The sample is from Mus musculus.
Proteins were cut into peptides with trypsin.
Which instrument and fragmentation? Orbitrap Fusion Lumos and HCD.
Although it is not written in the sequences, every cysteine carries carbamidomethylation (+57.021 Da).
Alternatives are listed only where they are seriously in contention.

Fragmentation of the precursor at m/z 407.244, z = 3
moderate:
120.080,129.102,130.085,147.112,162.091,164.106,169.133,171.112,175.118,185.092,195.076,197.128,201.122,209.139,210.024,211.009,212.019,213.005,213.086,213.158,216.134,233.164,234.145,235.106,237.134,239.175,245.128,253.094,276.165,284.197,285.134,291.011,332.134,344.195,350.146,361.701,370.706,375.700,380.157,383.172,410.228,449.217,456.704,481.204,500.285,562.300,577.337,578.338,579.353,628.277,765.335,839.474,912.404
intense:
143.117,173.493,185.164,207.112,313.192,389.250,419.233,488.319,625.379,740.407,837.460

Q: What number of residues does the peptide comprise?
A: A total of 11 residues.

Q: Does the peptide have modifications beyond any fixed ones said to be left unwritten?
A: No, there is none to report.

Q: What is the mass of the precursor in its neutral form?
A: Neutral mass = 3 × (m/z − 1.00728) = 1218.710 Da.

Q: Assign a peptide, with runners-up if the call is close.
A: GLLVPDHVITR
Probability: 99%

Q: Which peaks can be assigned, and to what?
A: {"143.117": "a2", "169.133": "internal VP-CO", "171.112": "b2", "175.118": "y1", "185.092": "internal PD-CO", "185.164": "internal LV-CO", "197.128": "internal VP", "209.139": "internal HV-CO", "213.086": "internal PD", "213.158": "internal LV", "237.134": "internal HV", "253.094": "internal DH", "276.165": "y2", "284.197": "b3", "313.192": "y5^2+", "350.146": "internal PDH", "361.701": "y6-H2O^2+", "370.706": "y6^2+", "389.250": "y3", "410.228": "y7-H2O^2+", "419.233": "y7^2+", "449.217": "internal VPDH", "488.319": "y4", "562.300": "internal PDHVI", "577.337": "b6-H2O", "625.379": "y5", "740.407": "y6", "837.460": "y7"}
Likely also present: LPVFHFCSSK (3+), giving y1 147.112, y2 234.145, y4 481.204, y5 628.277, y6 765.335, y7 912.404